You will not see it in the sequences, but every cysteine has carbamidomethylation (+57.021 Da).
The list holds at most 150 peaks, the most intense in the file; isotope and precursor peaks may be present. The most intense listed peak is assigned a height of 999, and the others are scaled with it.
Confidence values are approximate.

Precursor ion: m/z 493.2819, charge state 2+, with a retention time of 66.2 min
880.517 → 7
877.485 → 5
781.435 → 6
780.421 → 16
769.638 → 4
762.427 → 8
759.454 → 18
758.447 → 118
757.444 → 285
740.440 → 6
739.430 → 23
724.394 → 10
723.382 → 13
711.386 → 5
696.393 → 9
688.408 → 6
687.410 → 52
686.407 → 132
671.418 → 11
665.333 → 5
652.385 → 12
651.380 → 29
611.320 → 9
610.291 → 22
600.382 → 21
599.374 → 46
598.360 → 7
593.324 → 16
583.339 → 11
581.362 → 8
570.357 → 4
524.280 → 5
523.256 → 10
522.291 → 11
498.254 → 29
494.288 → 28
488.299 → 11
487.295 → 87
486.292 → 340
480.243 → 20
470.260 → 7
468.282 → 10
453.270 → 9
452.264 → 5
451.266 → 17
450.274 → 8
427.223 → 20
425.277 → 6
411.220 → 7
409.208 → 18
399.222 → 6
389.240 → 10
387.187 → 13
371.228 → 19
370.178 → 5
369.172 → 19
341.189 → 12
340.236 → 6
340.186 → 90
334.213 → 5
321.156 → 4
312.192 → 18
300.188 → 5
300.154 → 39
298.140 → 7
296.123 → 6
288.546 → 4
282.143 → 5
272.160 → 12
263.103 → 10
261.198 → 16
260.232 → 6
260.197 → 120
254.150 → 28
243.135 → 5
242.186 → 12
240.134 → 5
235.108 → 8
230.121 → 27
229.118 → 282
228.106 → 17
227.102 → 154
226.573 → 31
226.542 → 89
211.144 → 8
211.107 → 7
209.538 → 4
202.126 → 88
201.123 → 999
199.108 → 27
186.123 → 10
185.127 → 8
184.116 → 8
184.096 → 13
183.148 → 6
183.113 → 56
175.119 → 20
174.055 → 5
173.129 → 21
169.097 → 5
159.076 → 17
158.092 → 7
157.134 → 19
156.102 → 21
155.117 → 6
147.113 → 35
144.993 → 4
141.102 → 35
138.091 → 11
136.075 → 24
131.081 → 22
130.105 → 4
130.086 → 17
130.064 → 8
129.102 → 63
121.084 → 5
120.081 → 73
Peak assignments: y1-H2O = 129.102, y1-NH3 = 130.086, y1-H2O isotope = 130.105, int AS-CO = 131.081, y1 = 147.113, int LA-CO = 157.134, int AS = 159.076, int LP-CO = 183.148, int LA = 185.127, int PE-CO = 199.108, a2 = 201.123, a2 isotope = 202.126, b2-H2O = 211.107, int LP = 211.144, int PE = 227.102, int PE isotope = 228.106, b2 = 229.118, b2 isotope = 230.121, y2-H2O = 242.186, int EI = 243.135, y2 = 260.197, y2 isotope = 261.198, a3 = 272.160, b3-H2O = 282.143, b3 = 300.154, y5++ = 300.188, int LPE = 340.186, int LPE isotope = 341.189, b4-H2O = 369.172, b4-H2O isotope = 370.178, y3-H2O = 371.228, b4 = 387.187, y3 = 389.240, int LPEI = 453.270, y4-H2O = 468.282, y4 = 486.292, y4 isotope = 487.295, y4 2nd isotope = 488.299, y5-H2O = 581.362, y5 = 599.374, y5 isotope = 600.382, y6 = 686.407, y6 isotope = 687.410, y6 2nd isotope = 688.408, y7-H2O = 739.430, y7-H2O isotope = 740.440, y7 = 757.444, y7 isotope = 758.447, y7 2nd isotope = 759.454
Match: DLASLPEIK (confidence 0.99)
Molecular formula: C44H76N10O15
Mass error: +0.1 ppm
Explained intensity: 78%
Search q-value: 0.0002
Protein: Fervidolysin (fls, Q93LQ6)
Location: 33-41
Measured neutral mass: 984.549 Da

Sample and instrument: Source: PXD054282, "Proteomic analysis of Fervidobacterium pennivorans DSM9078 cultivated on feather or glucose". Organism of origin: Fervidobacterium pennivorans DSM 9078. Experimental condition: strain: DSM 9078; genome: CP003260. Peptides were produced with trypsin as the protease. MS used: Orbitrap Exploris 480.